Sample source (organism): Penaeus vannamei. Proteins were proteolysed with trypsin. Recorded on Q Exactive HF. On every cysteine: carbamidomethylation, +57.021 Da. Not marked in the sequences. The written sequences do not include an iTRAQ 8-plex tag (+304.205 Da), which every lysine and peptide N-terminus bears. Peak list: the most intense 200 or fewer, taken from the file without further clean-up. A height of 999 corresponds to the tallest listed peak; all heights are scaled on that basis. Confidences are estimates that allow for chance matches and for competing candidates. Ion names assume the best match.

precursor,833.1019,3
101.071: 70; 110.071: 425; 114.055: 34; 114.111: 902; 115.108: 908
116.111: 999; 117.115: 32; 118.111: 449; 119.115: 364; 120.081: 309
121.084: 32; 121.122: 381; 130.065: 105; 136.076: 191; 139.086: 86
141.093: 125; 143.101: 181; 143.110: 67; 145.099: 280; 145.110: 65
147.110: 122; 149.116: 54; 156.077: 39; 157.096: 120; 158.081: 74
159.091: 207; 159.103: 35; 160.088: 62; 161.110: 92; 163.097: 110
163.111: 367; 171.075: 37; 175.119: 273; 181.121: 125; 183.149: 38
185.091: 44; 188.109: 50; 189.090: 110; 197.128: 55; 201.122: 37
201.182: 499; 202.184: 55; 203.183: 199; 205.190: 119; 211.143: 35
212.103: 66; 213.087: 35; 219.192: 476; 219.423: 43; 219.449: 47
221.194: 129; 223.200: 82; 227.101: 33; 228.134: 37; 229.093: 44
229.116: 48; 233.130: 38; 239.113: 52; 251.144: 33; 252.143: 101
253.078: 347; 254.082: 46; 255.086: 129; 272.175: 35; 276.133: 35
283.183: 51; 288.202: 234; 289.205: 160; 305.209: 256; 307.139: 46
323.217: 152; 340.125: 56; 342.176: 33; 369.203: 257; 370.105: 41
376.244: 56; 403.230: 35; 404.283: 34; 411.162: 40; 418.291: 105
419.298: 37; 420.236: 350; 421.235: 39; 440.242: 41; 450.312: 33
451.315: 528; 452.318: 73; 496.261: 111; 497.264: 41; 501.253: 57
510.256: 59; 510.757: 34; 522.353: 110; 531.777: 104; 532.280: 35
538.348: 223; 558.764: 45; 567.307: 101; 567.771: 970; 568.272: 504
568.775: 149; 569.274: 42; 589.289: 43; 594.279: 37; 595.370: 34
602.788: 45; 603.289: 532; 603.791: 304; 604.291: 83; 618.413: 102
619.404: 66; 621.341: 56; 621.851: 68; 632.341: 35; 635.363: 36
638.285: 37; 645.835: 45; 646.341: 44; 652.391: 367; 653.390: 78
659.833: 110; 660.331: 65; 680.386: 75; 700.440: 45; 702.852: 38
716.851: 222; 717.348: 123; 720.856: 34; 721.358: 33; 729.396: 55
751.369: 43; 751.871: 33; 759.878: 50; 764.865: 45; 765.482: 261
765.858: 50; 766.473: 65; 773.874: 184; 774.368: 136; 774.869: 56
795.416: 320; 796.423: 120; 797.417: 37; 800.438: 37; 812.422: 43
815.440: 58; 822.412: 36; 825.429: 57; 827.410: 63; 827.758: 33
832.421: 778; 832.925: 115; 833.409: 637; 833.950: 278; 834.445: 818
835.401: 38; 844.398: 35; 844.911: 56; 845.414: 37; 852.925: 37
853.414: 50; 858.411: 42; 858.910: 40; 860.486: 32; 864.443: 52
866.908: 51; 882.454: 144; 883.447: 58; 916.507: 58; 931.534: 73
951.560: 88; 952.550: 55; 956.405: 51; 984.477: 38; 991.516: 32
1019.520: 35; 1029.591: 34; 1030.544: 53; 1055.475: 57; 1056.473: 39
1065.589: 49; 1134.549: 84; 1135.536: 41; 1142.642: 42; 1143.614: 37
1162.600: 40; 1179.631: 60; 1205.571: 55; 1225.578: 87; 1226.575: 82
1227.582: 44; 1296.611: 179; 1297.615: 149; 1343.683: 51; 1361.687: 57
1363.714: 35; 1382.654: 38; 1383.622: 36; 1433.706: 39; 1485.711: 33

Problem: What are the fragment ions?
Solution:
ion	m/z
y1	451.32
y2	538.35
y3	652.39
y4	765.48
y5	951.56
y6	1065.59
y7	1179.63
b1	420.24
b2	567.31
b3	680.39
b4	795.42
b5	882.45
b6	1019.52
b6 2+	510.26
b7	1134.55
b7 2+	567.77
b8	1205.57
b8 2+	603.29
b9 2+	659.83
b10 2+	716.85
b11 2+	773.87
b12 2+	866.91
y3-NH3	635.36
y7-NH3	1162.60
y15-H2O 2+	1030.54
b5-H2O	864.44
b6-H2O 2+	501.25
b7-H2O 2+	558.76
b8-H2O 2+	594.28
b11-H2O 2+	764.87
b12-NH3 2+	858.41
a6	991.52
parent-NH3 3+	827.41
LD-CO internal	201.12
LN internal	228.13
NN internal	229.09
LD internal	229.12
DSH internal	340.13
LNN internal	342.18
SHDA internal	411.16
immonium H	110.07
immonium W	159.09
reporter ion	114.11
reporter ion	115.11
reporter ion	116.11
reporter ion	117.12
reporter ion	118.11
reporter ion	119.12
reporter ion	121.12
y1 M+1	452.32
b6 2+ M+1	510.76
b7 2+ M+1	568.27
b7 2+ M+2	568.78
b7 2+ M+3	569.27
b8 2+ M+1	603.79
b8 2+ M+2	604.29
y3 M+1	653.39
b9 2+ M+1	660.33
b10 2+ M+1	717.35
b4 M+1	796.42
b12-NH3 2+ M+1	858.91

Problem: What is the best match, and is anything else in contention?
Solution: DFLDSHDALNNWLNSK, probability 99%
Likely also present: TIVPTDPNVILTEAYDK (3+), giving b3 618.41, y4 800.44, b6 931.53, y7 1143.61